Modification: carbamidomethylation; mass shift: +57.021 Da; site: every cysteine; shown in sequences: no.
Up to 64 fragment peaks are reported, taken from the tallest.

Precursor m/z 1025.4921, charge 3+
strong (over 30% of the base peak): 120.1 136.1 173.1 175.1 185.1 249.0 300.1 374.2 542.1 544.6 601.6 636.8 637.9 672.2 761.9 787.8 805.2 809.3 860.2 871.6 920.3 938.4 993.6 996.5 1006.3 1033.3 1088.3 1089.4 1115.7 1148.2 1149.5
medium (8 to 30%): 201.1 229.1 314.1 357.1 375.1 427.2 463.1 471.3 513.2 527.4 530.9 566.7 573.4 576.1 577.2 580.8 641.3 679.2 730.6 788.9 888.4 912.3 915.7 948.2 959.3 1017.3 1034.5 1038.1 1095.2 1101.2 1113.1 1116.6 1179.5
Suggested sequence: STTDREGIVELALDPSELDLDNDAMAQR
Confidence in the match: 0.90
Modified residues: none; Elemental formula: C126H208N36O51S; Monoisotopic mass: 3073.4510 Da; Mass error: +1.1 ppm; Explained intensity: 34%; Protein: LD45152p (Sf3b2, Q9VQK7); Neutral mass: 3073.454 Da; Order not fixed by the main ion series: T2-I8, L11-A12, L13-D14, P15-L18, N22-D23, A24-Q27
Fragment annotation: y1 = 175.1 | y5 = 576.1 | y7 = 805.2 | y8 = 920.3 | y9 = 1033.3 | y10 = 1148.2 | y14²⁺ = 787.8 | y18²⁺ = 993.6 | y27³⁺ = 996.5 | b8 = 860.2 | b9 = 959.3 | b10 = 1088.3 | b10²⁺ = 544.6 | b12²⁺ = 636.8 | y3 or b7²⁺ = 374.2

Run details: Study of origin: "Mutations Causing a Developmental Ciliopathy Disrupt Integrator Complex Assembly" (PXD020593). The study covers Drosophila melanogaster and Homo sapiens. Digestion of the proteins employed trypsin. What were the spectra measured on? Orbitrap Fusion. The fragment scans are low resolution (about ±0.5 m/z).